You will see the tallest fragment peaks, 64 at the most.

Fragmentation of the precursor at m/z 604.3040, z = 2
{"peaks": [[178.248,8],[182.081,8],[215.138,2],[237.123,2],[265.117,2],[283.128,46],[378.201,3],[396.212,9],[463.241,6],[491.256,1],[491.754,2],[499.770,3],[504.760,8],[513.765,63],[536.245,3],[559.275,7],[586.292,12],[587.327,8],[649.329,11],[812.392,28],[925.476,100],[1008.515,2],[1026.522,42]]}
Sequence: RTYDLYITY, 0.99
Monoisotopic mass: 1206.5921 Da
Precursor error: +1.1 ppm
Explained intensity: 90%
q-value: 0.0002
Protein: Ubiquitin-like-conjugating enzyme ATG3 (ATG3, Q9NT62)
Location: 198-206
Species: Homo sapiens
Residues whose order the peaks leave open: R1-D4
Peak identities: 182.081 -> y1, 215.138 -> int(IT), 265.117 -> y2-H2O, 283.128 -> y2, 378.201 -> y3-H2O, 396.212 -> y3, 463.241 -> b7++, 504.760 -> b8-H2O++, 513.765 -> b8++, 536.245 -> b4, 559.275 -> y4, 649.329 -> b5, 812.392 -> b6, 925.476 -> b7, 1008.515 -> b8-H2O, 1026.522 -> b8

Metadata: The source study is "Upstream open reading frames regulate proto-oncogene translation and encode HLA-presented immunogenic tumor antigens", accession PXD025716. The origin of the sample is Homo sapiens. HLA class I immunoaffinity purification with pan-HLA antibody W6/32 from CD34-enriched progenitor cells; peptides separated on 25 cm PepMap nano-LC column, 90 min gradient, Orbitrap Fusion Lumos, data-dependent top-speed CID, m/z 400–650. Sample conditions: material: CD34-enriched hematopoietic progenitor cells from mobilized blood; clinical group: benign (no hematological malignancy); extract: HLA class I peptides (W6/32 immunoaffinity); method: nano-LC-MS/MS, Orbitrap Fusion Lumos, CID, positive. Protease digestion: not performed. The peptide ions were fragmented by CID.